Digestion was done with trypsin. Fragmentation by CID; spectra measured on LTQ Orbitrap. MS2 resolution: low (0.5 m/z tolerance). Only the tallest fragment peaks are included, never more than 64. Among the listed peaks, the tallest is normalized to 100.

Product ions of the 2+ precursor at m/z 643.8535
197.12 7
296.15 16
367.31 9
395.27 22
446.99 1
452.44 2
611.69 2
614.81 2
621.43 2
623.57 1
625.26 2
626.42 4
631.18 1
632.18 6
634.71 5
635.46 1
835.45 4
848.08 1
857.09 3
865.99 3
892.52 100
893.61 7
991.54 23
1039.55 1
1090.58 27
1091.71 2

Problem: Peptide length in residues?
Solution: 12 residues in total.

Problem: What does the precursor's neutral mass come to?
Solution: 1285.692 Da; that is (m/z − 1.00728) times 2.

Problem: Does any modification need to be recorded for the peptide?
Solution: Modifications to report: none.

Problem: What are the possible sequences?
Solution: PVVVPEVDGFTK
Confidence in the match: 99%

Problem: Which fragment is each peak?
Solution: 197.12: b2, 296.15: b3, 367.31: a4, 395.27: y3 or b4, 452.44: y4, 621.43: b6, 835.45: b8, 892.52: y8 or b9, 991.54: y9, 1039.55: b10, 1090.58: y10, 1091.71: y10 isotope

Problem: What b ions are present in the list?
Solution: b2, b3, b6, b8 and b10.

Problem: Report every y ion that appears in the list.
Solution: y4, y9 and y10.

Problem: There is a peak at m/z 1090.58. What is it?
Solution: The ion observed at m/z 1090.58 is y10. It represents the last 10 residues (VVPEVDGFTK), charge 1+.

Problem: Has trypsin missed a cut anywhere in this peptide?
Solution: No, none.